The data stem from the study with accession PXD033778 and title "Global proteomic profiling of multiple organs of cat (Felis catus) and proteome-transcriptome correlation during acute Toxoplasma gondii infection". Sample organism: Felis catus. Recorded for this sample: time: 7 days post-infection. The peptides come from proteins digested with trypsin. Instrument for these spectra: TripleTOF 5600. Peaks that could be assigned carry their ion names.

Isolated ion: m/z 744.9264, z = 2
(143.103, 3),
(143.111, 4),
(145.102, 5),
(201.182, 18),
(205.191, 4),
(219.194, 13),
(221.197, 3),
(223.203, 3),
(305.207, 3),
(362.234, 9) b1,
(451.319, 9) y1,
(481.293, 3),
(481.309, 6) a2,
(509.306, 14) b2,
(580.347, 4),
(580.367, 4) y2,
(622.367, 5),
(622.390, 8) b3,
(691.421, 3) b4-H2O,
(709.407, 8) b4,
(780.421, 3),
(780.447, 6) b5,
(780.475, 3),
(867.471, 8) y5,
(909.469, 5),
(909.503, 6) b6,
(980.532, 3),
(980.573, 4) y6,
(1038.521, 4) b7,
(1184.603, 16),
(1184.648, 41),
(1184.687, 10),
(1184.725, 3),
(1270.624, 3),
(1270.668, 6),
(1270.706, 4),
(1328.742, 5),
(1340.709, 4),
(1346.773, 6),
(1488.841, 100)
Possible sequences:
- [iTRAQ8plex]-GFLSAEEK[iTRAQ8plex] - very high, 99%
Modified residues: an iTRAQ 8-plex tag on the N-terminus and an iTRAQ 8-plex tag on K8
Monoisotopic mass: 1487.8445 Da
Matched intensity: 24%
Neutral mass: 1487.838 Da